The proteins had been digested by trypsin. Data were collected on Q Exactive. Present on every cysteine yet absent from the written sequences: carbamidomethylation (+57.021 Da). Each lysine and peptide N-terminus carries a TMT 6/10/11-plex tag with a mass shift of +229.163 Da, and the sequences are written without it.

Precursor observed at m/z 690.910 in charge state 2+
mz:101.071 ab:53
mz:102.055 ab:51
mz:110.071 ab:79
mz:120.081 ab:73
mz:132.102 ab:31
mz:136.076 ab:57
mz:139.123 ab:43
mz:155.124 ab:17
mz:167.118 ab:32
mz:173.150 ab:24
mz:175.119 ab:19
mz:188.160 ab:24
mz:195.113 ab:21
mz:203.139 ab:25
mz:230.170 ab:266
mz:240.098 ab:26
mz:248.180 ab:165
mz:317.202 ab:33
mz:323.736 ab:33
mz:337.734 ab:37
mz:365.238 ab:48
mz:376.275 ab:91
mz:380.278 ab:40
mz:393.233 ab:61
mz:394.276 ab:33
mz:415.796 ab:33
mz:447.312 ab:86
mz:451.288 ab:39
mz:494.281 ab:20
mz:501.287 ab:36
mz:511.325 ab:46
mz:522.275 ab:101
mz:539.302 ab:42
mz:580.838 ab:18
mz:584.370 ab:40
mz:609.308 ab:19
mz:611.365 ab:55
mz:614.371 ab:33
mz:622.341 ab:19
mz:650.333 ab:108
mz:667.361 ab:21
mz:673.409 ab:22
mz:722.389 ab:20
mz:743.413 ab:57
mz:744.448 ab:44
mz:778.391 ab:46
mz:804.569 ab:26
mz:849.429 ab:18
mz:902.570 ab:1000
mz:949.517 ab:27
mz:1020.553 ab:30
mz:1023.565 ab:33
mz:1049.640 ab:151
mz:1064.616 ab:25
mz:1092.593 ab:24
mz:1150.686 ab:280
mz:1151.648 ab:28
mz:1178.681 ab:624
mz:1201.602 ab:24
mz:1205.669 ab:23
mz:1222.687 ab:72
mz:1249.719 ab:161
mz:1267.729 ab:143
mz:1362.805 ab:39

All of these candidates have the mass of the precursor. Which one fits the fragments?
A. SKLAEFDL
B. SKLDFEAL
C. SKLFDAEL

Result: B, SKLDFEAL.

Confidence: very likely, 90%
Assigned peaks:
y1: 132.102
y2: 203.139
y7: 1064.616
b1: 317.202
b4: 902.570
b5: 1049.640
b6: 1178.681
b7: 1249.719
b6-H2O 2+: 580.838
a6: 1150.686
E immonium: 102.055
F immonium: 120.081
intact tag: 230.170